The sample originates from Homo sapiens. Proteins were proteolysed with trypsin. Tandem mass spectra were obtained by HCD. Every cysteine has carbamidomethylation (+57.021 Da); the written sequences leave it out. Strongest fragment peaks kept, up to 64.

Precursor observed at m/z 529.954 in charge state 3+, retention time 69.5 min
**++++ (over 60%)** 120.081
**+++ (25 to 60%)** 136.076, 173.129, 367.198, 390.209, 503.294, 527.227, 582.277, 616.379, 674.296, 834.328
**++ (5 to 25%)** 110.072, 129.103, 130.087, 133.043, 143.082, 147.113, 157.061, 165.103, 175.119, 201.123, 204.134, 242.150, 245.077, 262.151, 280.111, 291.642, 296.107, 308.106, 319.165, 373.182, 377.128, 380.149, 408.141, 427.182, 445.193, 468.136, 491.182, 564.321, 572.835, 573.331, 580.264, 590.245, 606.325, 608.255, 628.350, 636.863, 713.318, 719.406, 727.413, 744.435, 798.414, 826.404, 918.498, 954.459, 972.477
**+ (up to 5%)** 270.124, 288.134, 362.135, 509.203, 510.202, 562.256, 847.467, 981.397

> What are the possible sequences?
EWQRMLQLIQSR (0.99)

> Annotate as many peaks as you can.
y1 (175.119) | y2 (262.151) | a2 (288.134) | b4-H2O(2+) (291.642) | y3-NH3 (373.182) | y3 (390.209) | y4 (503.294) | y9-NH3(2+) (564.321) | y9(2+) (572.835) | y9(2+)+i (573.331) | b4-H2O (582.277) | y5 (616.379) | y10-NH3(2+) (628.350) | y10(2+) (636.863) | b5-H2O (713.318) | y6-NH3 (727.413) | y6 (744.435) | b6-H2O (826.404) | b7-H2O (954.459) | b7 (972.477)
Likely interfering peptide: TVEDYFCFCYGK [z=3] - y1 (147.113) | b2 (201.123) | y2 (204.134) | y3 (367.198) | b4 (445.193) | y4 (527.227) | b5 (608.255) | y5 (674.296) | y6 (834.328) | y7 (981.397)